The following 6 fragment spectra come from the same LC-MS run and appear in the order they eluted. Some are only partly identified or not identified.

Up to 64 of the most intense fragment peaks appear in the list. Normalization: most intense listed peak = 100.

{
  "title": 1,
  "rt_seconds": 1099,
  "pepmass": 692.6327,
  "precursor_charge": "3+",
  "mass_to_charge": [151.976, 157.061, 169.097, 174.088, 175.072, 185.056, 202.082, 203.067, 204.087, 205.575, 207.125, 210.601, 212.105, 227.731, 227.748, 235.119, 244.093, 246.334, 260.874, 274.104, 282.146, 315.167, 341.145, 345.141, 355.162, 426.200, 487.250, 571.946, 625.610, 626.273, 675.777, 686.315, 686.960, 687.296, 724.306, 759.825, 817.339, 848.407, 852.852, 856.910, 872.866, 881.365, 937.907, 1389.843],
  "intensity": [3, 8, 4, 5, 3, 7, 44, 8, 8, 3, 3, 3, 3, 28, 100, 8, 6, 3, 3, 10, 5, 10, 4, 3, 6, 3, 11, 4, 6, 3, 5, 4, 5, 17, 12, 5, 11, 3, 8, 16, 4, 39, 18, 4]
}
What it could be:
- SNLGADAPHQN(+0.98)GEC(+57.02)HPNEK (fairly confident, 85%)
Modifications: deamidation on N11 and carbamidomethylation on C14; Calculated mass: 2074.8763 Da; Bonds covered: 8 of 18; Measured neutral mass: 2074.876 Da
Identified fragments: 169.097 is int(AP) | 174.088 is a2 | 185.056 is b2-17 | 202.082 is b2 | 207.125 is int(PH-28) | 212.105 is int(PN) | 235.119 is int(PH) | 244.093 is int(QN(+0.98)) | 315.167 is b3 | 341.145 is int(PNE) | 355.162 is b4-17 | 426.200 is b5-17 | 487.250 is y4 | 625.610 is y17^3+ | 675.777 is y11^2+ | 686.960 is prec-17^3+ | 724.306 is y12^2+ | 759.825 is y13^2+ | 817.339 is y14^2+ | 852.852 is y15^2+ | 881.365 is y16^2+ | 937.907 is y17^2+

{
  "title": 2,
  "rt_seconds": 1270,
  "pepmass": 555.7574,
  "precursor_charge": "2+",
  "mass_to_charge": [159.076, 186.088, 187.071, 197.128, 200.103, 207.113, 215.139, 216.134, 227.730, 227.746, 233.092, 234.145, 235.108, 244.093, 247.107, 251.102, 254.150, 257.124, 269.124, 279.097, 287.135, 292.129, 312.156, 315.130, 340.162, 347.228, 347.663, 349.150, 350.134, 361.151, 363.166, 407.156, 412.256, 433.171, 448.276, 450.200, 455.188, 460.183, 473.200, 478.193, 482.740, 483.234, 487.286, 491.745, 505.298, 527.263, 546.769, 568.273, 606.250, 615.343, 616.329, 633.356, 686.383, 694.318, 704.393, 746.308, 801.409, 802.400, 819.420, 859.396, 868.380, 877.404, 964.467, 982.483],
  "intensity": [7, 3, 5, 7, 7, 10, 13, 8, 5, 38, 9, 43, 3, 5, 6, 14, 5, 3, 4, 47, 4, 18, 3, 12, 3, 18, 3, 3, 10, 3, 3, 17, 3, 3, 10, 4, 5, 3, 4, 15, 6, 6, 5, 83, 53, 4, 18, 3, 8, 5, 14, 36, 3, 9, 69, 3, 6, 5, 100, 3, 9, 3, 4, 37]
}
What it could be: not identified
Measured neutral mass: 1109.500 Da

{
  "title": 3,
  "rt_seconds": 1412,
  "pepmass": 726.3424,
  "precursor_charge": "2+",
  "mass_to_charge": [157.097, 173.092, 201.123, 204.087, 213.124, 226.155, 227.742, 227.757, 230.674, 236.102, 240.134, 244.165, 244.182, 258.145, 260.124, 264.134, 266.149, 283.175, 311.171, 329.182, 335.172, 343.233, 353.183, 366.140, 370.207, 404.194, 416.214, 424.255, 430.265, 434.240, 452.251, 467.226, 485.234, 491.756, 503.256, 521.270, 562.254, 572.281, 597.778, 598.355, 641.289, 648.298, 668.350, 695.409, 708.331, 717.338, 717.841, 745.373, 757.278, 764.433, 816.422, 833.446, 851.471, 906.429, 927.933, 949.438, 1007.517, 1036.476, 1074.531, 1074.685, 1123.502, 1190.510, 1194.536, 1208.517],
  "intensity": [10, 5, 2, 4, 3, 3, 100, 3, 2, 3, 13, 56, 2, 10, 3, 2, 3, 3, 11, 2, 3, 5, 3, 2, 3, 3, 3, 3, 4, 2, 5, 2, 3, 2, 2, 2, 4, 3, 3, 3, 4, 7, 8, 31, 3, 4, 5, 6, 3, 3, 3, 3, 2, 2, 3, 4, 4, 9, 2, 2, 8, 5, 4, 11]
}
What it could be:
- GVTASSSS(+79.97)PPASVPK (leaning, 80%)
- GVTASSS(+79.97)SPPASVPK (doubtful, 15%)
Positional isomers that this scan does not fully resolve.
Measured neutral mass: 1450.670 Da
Identified fragments (first sequence): 157.097 is b2 | 173.092 is int(TA) | 201.123 is int(VT) | 226.155 is y2-18 | 240.134 is b3-18 | 244.165 is y2 | 258.145 is b3 | 260.124 is int(TAS) | 266.149 is int(PPA) | 311.171 is b4-18 | 329.182 is b4 | 343.233 is y3 | 353.183 is int(PPAS) | 416.214 is b5 | 430.265 is y4 | 452.251 is int(PPASV) | 485.234 is b6-18 | 562.254 is y11^2+ | 597.778 is y12^2+ | 598.355 is y6 | 648.298 is y13^2+ | 695.409 is y7 | 717.338 is prec-18^2+ | 717.841 is prec-18^2+ iso1 | 757.278 is b8 | 764.433 is y8-98 | 949.438 is y9 | 1036.476 is y10 | 1123.502 is y11 | 1190.510 is b13-18 | 1194.536 is y12 | 1208.517 is b13

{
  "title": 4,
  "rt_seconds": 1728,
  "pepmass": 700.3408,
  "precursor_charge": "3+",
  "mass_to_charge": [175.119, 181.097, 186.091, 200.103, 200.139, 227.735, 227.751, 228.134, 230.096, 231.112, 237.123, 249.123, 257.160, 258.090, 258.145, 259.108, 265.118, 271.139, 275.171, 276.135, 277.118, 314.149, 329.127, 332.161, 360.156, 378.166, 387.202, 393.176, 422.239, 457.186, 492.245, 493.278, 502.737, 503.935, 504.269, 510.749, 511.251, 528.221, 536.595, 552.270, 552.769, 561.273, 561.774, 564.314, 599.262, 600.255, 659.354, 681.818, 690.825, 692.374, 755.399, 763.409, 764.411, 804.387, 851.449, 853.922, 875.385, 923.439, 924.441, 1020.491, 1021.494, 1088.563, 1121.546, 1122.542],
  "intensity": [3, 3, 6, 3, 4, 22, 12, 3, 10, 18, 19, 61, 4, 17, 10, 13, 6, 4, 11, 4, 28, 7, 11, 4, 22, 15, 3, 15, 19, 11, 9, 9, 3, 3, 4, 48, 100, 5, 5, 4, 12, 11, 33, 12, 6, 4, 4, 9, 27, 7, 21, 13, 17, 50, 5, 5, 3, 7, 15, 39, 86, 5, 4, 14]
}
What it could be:
- TYQVPPVQPAS(+79.97)PGSHNALR (leaning, 65%)
Measured neutral mass: 2098.001 Da
Identified fragments: 175.119 is y1 | 237.123 is a2 | 265.118 is b2 | 393.176 is b3 | 492.245 is b4 | 755.399 is y15-98^2+ | 804.387 is y15^2+ | 851.449 is y8 | 853.922 is y16^2+ | 1088.563 is y11-98

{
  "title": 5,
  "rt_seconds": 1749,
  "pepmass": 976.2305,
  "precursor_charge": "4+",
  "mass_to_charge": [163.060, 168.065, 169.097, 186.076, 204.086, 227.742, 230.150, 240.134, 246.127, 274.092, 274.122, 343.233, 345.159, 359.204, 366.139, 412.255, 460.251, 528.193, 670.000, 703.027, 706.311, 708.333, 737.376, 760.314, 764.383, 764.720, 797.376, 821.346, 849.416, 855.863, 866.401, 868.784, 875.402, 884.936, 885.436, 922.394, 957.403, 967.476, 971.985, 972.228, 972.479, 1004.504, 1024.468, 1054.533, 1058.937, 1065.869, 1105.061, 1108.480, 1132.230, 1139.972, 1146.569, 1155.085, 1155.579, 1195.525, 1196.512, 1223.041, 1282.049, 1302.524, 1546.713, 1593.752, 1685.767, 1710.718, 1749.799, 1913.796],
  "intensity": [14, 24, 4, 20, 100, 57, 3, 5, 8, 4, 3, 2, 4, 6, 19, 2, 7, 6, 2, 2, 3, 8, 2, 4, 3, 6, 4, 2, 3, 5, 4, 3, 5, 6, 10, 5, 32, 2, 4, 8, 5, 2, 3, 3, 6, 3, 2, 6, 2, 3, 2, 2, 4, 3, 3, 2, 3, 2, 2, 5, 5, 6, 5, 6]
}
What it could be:
- TKPMASVTNAHTASTQAAPAAVTTPTLSSNQGTPTS(+79.97)PVK (fairly confident, 85%)
Modifications: phosphorylation on S36; Calculated mass: 3900.8929 Da; Bonds covered: 10 of 38; Measured neutral mass: 3900.893 Da
Identified fragments: 230.150 is b2 | 343.233 is y3 | 412.255 is y4-98 | 670.000 is b21^3+ | 703.027 is b22^3+ | 708.333 is y6 | 797.376 is y15^2+ | 849.416 is b17^2+ | 866.401 is y8 | 884.936 is b18^2+ | 885.436 is b18^2+ iso1 | 971.985 is prec-17^4+ | 972.228 is prec-17^4+ iso1 | 972.479 is prec-17^4+ iso2 | 1004.504 is b21^2+ | 1146.569 is b24-17^2+ | 1155.085 is b24^2+ | 1155.579 is b24^2+ iso1 | 1195.525 is y11 | 1593.752 is y15

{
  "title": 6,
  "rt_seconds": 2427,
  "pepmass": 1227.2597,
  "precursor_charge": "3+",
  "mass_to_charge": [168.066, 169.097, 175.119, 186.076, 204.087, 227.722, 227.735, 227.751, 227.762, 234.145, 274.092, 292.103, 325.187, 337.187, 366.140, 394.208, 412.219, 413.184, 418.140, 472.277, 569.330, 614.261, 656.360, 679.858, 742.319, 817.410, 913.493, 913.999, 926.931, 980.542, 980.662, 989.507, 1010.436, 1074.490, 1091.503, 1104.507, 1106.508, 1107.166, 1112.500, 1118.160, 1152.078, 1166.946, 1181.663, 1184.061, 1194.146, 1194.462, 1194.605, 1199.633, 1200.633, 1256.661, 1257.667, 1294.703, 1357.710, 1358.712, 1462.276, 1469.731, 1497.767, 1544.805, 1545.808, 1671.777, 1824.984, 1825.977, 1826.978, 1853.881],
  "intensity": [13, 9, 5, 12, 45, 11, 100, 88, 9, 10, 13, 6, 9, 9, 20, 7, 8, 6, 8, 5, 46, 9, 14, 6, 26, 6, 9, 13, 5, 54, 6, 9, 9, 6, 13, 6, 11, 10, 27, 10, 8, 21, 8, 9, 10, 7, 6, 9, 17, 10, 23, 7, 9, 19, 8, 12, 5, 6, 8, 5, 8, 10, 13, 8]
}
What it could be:
- QC(+57.02)EPVQPGNPWESGSLSSAAVTSESLPGGLSPPVEK picked at isotope +1 (fairly confident, 90%)
Modifications: carbamidomethylation on C2; Calculated mass: 3677.7519 Da; Bonds covered: 8 of 35; Measured neutral mass: 3678.757 Da (M+1 peak)
Identified fragments: 325.187 is int(PVQ) | 412.219 is int(PGGLS) | 413.184 is int(PWE) | 418.140 is b3 | 472.277 is y4 | 569.330 is y5 | 614.261 is b5 | 656.360 is y6 | 742.319 is b6 | 980.542 is y10 | 1010.436 is b9

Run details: The digest was prepared with trypsin. Fragmentation used: HCD.